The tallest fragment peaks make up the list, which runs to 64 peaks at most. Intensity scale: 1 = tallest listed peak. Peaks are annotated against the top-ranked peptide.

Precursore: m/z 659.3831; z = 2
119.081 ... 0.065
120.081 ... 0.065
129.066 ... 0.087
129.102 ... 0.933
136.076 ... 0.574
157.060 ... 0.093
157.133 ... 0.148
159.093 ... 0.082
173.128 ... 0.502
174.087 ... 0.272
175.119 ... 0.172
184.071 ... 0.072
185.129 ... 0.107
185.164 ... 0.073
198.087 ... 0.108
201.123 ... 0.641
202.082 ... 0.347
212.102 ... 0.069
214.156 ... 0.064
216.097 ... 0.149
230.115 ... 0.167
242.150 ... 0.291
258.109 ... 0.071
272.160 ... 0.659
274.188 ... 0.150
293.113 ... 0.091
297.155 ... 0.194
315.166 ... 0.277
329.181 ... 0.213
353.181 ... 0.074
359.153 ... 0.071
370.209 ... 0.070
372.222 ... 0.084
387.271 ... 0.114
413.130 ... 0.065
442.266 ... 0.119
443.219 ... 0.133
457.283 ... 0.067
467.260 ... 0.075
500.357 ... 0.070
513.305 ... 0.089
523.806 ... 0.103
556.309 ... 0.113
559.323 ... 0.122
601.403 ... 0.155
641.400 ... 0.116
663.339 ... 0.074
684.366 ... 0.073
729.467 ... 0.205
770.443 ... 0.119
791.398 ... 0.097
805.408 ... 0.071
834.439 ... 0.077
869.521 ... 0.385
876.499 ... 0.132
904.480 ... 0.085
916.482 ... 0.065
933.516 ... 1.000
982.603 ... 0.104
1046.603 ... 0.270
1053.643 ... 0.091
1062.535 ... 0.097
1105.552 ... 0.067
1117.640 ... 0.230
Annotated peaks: int. LA-CO (157.133), a2 (173.128), y1 (175.119), int. LA (185.129), b2 (201.123), int. QT-H2O (212.102), int. QT (230.115), int. ALG (242.150), b3 (272.160), y2 (274.188), y3 (387.271), b5 (442.266), y8++ (467.260), y4 (500.357), y9++ (523.806), y10++ (559.323), y5 (601.403), y6 (729.467), y8-CH4SO (869.521), y7 (876.499), y8 (933.516), y9-CH4SO (982.603), y9 (1046.603), y10-CH4SO (1053.643), y10 (1117.640)
Proposed peptide: SLALGM(ox)QTLIVR (99%)
Modified residues: oxidation on M6 | Chemical formula: C57H104N16O17S | Monoisotopic mass: 1316.7486 Da | Mass error: +2.3 ppm | Intensity explained: 52% | Bonds covered: 10 of 11

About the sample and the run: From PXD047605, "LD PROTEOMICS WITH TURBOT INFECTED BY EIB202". The sample was taken from Scophthalmus maximus. Sample conditions: material: liver lipid droplets; time: 48 hours post-injection; treatment: PBS injection (control). Proteolytic enzyme: trypsin. Spectra from Q Exactive HF, fragmentation method HCD.